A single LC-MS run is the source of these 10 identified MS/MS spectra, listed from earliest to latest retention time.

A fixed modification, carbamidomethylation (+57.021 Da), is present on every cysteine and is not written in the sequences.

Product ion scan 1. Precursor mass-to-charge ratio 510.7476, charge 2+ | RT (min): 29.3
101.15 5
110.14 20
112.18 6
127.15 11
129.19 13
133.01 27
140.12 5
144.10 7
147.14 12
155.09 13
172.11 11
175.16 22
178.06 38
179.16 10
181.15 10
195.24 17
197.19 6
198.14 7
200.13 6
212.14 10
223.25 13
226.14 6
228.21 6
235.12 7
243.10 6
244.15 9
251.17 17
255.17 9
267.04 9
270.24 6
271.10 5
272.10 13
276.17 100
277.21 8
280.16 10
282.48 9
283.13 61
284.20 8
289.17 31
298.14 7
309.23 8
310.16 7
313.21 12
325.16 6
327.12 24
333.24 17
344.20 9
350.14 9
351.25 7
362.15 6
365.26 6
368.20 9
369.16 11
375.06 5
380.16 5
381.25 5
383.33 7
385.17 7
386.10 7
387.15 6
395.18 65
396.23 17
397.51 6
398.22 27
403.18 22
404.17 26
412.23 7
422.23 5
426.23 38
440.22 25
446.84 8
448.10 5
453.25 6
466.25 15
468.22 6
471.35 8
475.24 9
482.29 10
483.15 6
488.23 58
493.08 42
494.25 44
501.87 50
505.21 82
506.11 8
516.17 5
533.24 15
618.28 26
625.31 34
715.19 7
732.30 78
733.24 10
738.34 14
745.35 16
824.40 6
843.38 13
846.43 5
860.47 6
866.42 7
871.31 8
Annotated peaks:
- y1, 175.16
- y2, 276.17
- y3, 333.24
- y4, 404.17
- y5, 505.21
- y6, 618.28
- y7, 732.30
- y8, 860.47
- b2, 289.17
- b3, 403.18
- b4, 516.17
- b7, 745.35
- b8, 846.43
- y8-NH3, 843.38
- b2-NH3, 272.10
- b3-H2O, 385.17
- a1, 133.01
- a3, 375.06
- parent-H2O++, 501.87
- y5 13C, 506.11
- y7 13C, 733.24
Rank 1: CQNITAGTR
Match probability: 99%
Modified residues: only the fixed ones | Share of listed intensity explained: 35%

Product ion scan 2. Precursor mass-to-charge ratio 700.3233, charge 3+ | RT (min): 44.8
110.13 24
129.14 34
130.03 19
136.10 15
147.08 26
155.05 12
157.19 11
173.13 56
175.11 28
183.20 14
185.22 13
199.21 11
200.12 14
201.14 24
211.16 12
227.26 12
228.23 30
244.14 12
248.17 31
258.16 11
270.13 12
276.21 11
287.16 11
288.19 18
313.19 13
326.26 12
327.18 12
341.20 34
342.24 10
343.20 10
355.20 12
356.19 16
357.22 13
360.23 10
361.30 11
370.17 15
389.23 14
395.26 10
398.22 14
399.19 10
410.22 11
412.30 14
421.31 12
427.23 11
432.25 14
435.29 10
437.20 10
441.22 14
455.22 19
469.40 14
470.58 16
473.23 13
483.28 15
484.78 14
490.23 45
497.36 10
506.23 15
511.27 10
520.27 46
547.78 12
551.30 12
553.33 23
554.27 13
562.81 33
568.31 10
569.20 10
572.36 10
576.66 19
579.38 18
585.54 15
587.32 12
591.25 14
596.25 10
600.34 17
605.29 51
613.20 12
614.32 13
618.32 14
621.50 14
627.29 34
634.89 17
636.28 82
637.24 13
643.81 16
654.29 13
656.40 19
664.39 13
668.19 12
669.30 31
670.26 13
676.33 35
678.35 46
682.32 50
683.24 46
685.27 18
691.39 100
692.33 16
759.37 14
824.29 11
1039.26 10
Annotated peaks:
- y1, 175.11
- y2, 276.21
- y3, 389.23
- y4, 490.23
- y5, 605.29
- y6, 676.33
- b2, 201.14
- b8, 824.29
- y2-H2O, 258.16
- y4-NH3, 473.23
- y5-H2O, 587.32
- a2, 173.13
- Imm-H, 110.13
- Imm-Y, 136.10
Rank 1: TVEVSHGNYAAM[Oxidation]M[Oxidation]ADTITR
Match probability: 99%
Modified residues: oxidation on M12 and oxidation on M13 | Share of listed intensity explained: 18%

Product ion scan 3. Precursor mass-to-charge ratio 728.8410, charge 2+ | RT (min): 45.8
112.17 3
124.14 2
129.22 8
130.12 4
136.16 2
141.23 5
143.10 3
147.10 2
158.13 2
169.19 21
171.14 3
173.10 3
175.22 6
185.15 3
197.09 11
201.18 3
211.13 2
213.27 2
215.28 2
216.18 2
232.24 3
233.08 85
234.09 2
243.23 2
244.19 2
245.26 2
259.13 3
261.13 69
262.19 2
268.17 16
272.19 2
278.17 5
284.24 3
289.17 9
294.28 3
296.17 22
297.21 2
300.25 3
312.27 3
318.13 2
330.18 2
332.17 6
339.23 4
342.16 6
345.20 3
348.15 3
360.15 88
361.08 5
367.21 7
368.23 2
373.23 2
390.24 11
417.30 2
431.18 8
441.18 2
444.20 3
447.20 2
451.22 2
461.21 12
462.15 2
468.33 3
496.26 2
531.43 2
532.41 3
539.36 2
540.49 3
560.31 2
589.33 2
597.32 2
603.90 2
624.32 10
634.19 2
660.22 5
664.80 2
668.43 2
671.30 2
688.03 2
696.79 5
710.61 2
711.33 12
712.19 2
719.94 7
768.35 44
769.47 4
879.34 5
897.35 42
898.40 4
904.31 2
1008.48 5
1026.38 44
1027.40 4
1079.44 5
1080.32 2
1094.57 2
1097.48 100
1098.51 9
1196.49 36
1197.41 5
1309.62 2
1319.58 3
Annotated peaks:
- y1, 175.22
- y2, 232.24
- y3, 289.17
- y4, 390.24
- y5, 461.21
- y6, 624.32
- y7, 711.33
- y8, 768.35
- y9, 897.35
- y10, 1026.38
- y11, 1097.48
- y12, 1196.49
- y13, 1309.62
- b2, 261.13
- b3, 360.15
- b4, 431.18
- b5, 560.31
- y4-NH3, 373.23
- y5-NH3, 444.20
- y9-H2O, 879.34
- y10-H2O, 1008.48
- y11-H2O, 1079.44
- b2-H2O, 243.23
- b3-H2O, 342.16
- b6-H2O, 671.30
- a2, 233.08
- a3, 332.17
- parent-H2O++, 719.94
- b3 13C, 361.08
- y5 13C, 462.15
- y7 13C, 712.19
- y8 13C, 769.47
- y9 13C, 898.40
- y10 13C, 1027.40
- y11-H2O 13C, 1080.32
- y11 13C, 1098.51
- y12 13C, 1197.41
Rank 1: M[Oxidation]LVAEEGSYATGGR
Match probability: 99%
Modified residues: oxidation on M1 | Share of listed intensity explained: 74% | Protein match: Putative virion structural protein 2 (SPN3US_0048, G5DEE1)

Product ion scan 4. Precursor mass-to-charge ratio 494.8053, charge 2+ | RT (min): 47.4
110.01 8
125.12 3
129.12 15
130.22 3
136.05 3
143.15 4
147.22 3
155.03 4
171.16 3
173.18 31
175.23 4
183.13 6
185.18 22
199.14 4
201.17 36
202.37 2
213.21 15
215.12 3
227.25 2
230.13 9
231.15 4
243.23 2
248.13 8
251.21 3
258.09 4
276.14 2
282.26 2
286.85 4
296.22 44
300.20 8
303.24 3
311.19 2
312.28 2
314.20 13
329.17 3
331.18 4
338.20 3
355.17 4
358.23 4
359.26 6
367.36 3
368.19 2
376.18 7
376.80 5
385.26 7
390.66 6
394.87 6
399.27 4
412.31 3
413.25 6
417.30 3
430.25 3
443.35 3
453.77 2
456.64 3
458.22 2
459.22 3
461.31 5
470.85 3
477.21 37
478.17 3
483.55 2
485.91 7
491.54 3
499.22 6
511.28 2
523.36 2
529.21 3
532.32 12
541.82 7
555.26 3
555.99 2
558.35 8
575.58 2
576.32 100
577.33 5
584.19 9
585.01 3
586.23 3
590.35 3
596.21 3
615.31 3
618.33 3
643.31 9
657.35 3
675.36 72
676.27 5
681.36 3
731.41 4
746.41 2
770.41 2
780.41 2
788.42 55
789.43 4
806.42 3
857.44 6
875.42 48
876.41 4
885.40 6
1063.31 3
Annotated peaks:
- y1, 147.22
- y2, 248.13
- y3, 376.18
- y4, 477.21
- y5, 576.32
- y6, 675.36
- y7, 788.42
- y8, 875.42
- b2, 201.17
- b3, 314.20
- b4, 413.25
- y1-H2O, 129.12
- y4-H2O, 459.22
- y5-H2O, 558.35
- y6-H2O, 657.35
- y7-H2O, 770.41
- y8-H2O, 857.44
- b2-H2O, 183.13
- b3-H2O, 296.22
- a2, 173.18
- y2-H2O or y4-H2O++, 230.13
- y4 13C, 478.17
- y5 13C, 577.33
- y6 13C, 676.27
- y7 13C, 789.43
- y8 13C, 876.41
Rank 1: LSLVVTQTK
Match probability: 99%
Modified residues: none | Share of listed intensity explained: 63% | Protein match: Virion structural protein (SPN3US_0141, G5DEN4)

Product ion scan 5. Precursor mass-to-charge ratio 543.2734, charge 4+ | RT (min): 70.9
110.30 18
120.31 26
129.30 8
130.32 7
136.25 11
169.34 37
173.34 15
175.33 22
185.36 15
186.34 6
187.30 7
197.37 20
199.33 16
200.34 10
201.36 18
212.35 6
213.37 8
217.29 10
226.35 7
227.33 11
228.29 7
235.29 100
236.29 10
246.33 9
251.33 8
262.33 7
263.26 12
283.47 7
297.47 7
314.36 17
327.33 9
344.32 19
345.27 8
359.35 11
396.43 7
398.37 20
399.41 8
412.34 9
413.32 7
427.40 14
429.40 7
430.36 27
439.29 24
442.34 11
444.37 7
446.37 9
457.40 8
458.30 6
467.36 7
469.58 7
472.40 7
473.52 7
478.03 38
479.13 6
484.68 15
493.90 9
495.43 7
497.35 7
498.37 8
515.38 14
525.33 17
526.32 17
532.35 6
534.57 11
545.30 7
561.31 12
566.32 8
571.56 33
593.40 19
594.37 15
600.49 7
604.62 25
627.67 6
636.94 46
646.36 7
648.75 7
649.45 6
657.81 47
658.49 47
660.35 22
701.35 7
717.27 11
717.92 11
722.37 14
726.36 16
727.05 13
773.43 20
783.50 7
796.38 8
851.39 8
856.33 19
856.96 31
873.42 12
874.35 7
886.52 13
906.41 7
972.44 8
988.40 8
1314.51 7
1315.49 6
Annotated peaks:
- y1, 175.33
- y2, 246.33
- y3, 359.35
- y4, 430.36
- y5, 593.40
- y5++, 297.47
- y6, 722.37
- y7, 851.39
- y8, 988.40
- y9++, 545.30
- y11, 1314.51
- y11++, 657.81
- y11+++, 439.29
- y12++, 726.36
- y14+++, 571.56
- y16+++, 636.94
- b2, 263.26
- b11++, 660.35
- y4-H2O, 412.34
- b6-H2O, 701.35
- b9-H2O++, 532.35
- a2, 235.29
- b7 or y14++, 856.33
- Imm-H, 110.30
- Imm-F, 120.31
- Imm-Y, 136.25
- y11 13C, 1315.49
Rank 1: DFPVFLHPQTHEEYALAR
Match probability: 99%
Modified residues: none | Share of listed intensity explained: 39%

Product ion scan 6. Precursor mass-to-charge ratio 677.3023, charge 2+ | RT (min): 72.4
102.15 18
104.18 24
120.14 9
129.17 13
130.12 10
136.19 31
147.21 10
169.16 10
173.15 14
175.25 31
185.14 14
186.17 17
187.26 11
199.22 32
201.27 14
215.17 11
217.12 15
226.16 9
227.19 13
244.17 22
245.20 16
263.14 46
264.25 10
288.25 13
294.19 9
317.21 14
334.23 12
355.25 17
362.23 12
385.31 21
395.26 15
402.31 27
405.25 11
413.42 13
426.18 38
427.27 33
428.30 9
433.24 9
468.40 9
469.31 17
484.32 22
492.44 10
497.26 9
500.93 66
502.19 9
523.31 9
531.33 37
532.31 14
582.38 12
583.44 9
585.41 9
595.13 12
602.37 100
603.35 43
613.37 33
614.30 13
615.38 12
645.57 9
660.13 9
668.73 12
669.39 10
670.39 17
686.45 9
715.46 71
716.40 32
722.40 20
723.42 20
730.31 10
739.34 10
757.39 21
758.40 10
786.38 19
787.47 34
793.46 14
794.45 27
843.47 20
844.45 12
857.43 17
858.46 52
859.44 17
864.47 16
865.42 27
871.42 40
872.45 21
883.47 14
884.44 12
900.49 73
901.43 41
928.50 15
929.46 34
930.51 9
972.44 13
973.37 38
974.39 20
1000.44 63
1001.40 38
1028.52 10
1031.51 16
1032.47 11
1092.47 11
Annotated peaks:
- y1, 175.25
- y3, 469.31
- y4, 582.38
- y6, 786.38
- y7, 857.43
- y8, 928.50
- b2, 263.14
- b3, 426.18
- b4, 497.26
- Imm-Y, 136.19
Rank 1: M[Oxidation]DYAAGFIFM[Oxidation]R
Match probability: 90%
Modified residues: oxidation on M1 and oxidation on M10 | Share of listed intensity explained: 11%

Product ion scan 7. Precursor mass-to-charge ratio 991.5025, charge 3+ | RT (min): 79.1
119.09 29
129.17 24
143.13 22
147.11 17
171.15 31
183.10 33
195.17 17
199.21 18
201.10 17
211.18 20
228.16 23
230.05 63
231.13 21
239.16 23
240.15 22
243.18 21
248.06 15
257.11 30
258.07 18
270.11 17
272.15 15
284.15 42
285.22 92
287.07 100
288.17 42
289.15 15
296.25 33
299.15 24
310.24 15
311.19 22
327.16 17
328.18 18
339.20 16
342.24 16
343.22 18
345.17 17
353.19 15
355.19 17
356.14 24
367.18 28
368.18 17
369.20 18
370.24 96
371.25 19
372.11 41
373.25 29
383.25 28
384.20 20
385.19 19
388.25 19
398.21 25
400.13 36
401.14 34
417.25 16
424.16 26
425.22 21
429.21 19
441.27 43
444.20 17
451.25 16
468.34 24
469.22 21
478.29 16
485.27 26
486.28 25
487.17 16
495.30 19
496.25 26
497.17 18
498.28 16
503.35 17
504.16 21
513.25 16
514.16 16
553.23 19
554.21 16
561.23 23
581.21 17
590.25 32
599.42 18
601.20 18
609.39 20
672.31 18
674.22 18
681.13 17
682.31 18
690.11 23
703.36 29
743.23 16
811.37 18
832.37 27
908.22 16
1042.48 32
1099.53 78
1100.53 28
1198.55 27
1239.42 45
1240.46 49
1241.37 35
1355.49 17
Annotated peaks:
- y1, 147.11
- y3, 388.25
- y4, 503.35
- y5, 590.25
- y6, 703.36
- y7, 832.37
- y9, 1042.48
- y10, 1099.53
- y11, 1198.55
- y16++, 908.22
- b5, 398.21
- y3-H2O, 370.24
- a4, 257.11
- b6-H2O or b10++, 451.25
- y3-H2O 13C, 371.25
- y10 13C, 1100.53
Rank 1: GGLGLAEDTSDAAISCQQVGPIELSDKIK
Match probability: 99%
Modified residues: only the fixed ones | Share of listed intensity explained: 20%

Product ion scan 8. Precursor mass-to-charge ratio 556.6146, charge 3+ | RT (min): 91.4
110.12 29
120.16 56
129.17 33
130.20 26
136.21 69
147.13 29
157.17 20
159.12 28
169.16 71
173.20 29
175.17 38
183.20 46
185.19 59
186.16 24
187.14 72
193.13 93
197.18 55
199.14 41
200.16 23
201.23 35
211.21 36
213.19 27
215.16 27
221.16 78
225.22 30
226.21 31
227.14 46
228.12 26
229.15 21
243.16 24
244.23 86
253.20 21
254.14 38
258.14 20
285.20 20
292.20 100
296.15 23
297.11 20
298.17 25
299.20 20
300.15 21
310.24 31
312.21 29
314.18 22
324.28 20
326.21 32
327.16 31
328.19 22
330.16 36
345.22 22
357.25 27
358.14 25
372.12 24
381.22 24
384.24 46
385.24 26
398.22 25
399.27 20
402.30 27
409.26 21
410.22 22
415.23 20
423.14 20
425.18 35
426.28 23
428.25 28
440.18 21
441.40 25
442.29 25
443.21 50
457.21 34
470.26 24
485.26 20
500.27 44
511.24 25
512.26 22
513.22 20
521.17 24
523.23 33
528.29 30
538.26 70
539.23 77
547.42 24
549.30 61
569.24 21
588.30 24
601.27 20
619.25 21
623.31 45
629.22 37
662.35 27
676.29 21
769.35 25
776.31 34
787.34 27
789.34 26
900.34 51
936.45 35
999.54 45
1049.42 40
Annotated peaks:
- y1, 147.13
- y2, 244.23
- y3, 345.22
- y3++, 173.20
- y4, 402.30
- y5, 549.30
- y8, 936.45
- y11++, 623.31
- b2, 221.16
- b3, 292.20
- b4, 423.14
- b6, 619.25
- y1-H2O, 129.17
- y2-H2O, 226.21
- a2, 193.13
- y6 or b12++, 662.35
- Imm-F, 120.16
- Imm-Y, 136.21
Rank 1: GYAMPVLCNLFGTPK
Match probability: 99%
Modified residues: only the fixed ones | Share of listed intensity explained: 25%

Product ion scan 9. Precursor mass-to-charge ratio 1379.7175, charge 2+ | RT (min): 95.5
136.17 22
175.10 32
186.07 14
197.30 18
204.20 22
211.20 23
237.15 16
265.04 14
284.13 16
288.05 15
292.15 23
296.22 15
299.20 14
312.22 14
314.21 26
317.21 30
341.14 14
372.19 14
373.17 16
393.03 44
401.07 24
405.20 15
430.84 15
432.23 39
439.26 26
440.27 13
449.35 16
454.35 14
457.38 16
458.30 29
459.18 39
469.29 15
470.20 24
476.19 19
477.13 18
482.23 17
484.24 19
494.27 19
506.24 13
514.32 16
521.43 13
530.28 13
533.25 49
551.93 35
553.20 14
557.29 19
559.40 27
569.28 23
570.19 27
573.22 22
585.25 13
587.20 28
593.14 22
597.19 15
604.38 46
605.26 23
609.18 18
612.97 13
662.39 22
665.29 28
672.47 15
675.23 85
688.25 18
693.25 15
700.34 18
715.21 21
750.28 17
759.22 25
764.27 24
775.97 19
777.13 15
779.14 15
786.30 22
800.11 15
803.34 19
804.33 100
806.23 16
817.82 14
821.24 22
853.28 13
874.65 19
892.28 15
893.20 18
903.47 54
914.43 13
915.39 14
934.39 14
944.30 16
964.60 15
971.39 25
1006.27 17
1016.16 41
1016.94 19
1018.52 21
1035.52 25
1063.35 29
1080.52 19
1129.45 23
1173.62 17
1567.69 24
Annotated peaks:
- y2, 204.20
- y3, 317.21
- y4, 432.23
- y5, 533.25
- y6, 604.38
- y7, 675.23
- y8, 804.33
- y9, 903.47
- y15, 1567.69
- b3, 314.21
- b5, 605.26
- b7, 821.24
- b8, 892.28
- b10, 1063.35
- y2-H2O, 186.07
- y3-H2O, 299.20
- b3-H2O, 296.22
- b4-H2O, 459.18
- b6-H2O, 688.25
- b7-H2O, 803.34
- a10, 1035.52
- b5-H2O or y6-NH3, 587.20
- Imm-Y, 136.17
Rank 1: LVTYQTDANGQPVNQILVEAATDIGK
Match probability: 99%
Modified residues: none | Share of listed intensity explained: 34%

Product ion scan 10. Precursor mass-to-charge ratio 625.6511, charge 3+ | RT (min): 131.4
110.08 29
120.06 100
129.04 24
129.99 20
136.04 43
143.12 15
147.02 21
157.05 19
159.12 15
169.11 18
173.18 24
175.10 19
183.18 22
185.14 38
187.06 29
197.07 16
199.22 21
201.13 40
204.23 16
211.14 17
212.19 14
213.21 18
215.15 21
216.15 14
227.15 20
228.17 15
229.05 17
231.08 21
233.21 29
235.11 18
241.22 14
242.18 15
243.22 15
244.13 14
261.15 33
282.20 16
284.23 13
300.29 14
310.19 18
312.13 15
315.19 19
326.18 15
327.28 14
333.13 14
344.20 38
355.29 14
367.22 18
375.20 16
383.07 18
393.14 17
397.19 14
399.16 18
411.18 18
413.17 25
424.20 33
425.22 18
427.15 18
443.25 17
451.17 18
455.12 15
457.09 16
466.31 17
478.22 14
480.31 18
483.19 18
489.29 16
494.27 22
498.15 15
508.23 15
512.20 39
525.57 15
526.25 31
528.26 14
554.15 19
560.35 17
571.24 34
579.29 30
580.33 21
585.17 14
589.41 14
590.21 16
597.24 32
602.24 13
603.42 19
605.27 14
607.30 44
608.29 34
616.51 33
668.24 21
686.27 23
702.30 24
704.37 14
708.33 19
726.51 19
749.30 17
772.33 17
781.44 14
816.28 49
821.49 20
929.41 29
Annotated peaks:
- y1, 147.02
- y3, 261.15
- y4, 424.20
- y5, 571.24
- y6, 702.30
- y7, 816.28
- y8, 929.41
- b2, 231.08
- b3, 344.20
- b5, 585.17
- b6, 686.27
- b12++, 726.51
- y1-H2O, 129.04
- y2-NH3, 187.06
- Imm-F, 120.06
- Imm-Y, 136.04
Rank 1: DDILQTLFLNMFYGGK
Match probability: 99%
Modified residues: none | Share of listed intensity explained: 25%

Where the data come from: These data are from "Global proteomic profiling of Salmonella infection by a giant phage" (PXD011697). The sample was taken from Salmonella phage SPN3US. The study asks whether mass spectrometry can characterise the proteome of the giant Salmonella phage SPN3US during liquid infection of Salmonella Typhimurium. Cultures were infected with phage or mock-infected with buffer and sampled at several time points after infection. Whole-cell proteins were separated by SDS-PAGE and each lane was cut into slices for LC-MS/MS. Recorded for this sample: material: cells; medium: M9CA medium with glucose. enzyme=trypsin. The measurements were made on Orbitrap Fusion Lumos. Expect fragment mass errors of up to 0.5 m/z.